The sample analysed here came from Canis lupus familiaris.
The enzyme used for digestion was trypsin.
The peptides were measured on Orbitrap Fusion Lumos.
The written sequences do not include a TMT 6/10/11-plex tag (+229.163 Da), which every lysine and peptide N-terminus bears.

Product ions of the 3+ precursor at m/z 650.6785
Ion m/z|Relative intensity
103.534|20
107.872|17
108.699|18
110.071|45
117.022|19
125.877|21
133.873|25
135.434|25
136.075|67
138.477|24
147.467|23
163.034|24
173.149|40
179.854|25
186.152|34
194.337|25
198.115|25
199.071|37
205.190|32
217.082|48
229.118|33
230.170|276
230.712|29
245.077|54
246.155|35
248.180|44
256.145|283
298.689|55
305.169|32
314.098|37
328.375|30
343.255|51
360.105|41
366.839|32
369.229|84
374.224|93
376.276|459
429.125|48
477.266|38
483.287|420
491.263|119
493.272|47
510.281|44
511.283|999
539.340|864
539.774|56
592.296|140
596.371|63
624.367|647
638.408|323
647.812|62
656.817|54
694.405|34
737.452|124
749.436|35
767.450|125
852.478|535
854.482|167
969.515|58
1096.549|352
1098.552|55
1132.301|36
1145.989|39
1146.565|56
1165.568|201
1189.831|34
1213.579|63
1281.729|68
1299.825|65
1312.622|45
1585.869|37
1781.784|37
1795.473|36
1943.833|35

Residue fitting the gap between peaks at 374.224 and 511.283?
Taking the difference yields 137.059, in agreement with histidine (H), residue mass 137.059.

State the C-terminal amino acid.
It is lysine (K).

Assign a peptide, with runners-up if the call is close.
{"GSHLLDEDSEVYK": "99%"}

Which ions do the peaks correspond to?
- y1, 376.28
- y2, 539.34
- y3, 638.41
- y4, 767.45
- y5, 854.48
- y6, 969.52
- y7, 1098.55
- y8, 1213.58
- b2, 374.22
- b3, 511.28
- b3++, 256.15
- b4, 624.37
- b5, 737.45
- b5++, 369.23
- b6, 852.48
- b7++, 491.26
- b8, 1096.55
- b9++, 592.30
- b10, 1312.62
- b10++, 656.82
- y4-H2O, 749.44
- b3-H2O, 493.27
- b8-H2O++, 539.77
- b9-H2O, 1165.57
- b10-H2O++, 647.81
- a3, 483.29
- a4, 596.37
- internal SE-H2O, 199.07
- internal SE, 217.08
- internal LD, 229.12
- internal DE, 245.08
- internal DED, 360.11
- Imm-H, 110.07
- Imm-Y, 136.08
- tag ion, 230.17

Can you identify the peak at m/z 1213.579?
At m/z 1213.579: y8, corresponding to the last 8 residues (DEDSEVYK), charge 1+.